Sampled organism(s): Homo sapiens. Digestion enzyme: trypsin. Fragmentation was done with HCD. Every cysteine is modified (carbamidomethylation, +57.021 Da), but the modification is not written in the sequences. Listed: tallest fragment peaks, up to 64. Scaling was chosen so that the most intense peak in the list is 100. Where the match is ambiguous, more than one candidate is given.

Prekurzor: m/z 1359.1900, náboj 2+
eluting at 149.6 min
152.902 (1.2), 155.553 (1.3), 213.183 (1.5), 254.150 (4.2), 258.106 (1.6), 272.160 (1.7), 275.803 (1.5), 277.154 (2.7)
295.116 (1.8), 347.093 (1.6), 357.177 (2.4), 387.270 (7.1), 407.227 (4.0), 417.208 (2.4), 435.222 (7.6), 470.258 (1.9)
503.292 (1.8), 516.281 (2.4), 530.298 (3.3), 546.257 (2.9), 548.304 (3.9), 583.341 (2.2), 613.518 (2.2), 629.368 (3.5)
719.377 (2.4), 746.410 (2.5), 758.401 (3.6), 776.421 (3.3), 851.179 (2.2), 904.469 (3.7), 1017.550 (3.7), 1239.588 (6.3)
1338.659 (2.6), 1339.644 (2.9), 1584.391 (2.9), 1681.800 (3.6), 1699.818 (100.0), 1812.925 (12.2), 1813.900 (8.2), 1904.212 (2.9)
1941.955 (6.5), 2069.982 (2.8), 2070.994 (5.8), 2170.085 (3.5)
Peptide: GTLYIVEQIPTYVEYSEQTDVLR with an M+1 precursor (prob. 90%)
Modified residues: none
Monoisotopic mass: 2715.3643 Da
Protein: Phospholipase B-like 1 (PLBD1, Q6P4A8)
Location: 372-394
Taxon: Homo sapiens
Neutral mass: 2716.365 Da (M+1 peak)
Peak annotations: b3-H2O 254.150 | internal EQ 258.106 | b3 272.160 | internal LY 277.154 | internal VEQ 357.177 | y3 387.270 | a4 407.227 | b4-H2O 417.208 | b4 435.222 | internal IVEQ 470.258 | b5-H2O 530.298 | b5 548.304 | b6-H2O 629.368 | b7-H2O 758.401 | b7 776.421 | b8 904.469 | b9 1017.550 | y10 1239.588 | y11 1338.659 | y14-H2O 1681.800 | y14 1699.818 | y15 1812.925 | y17 2069.982 | y17 13C 2070.994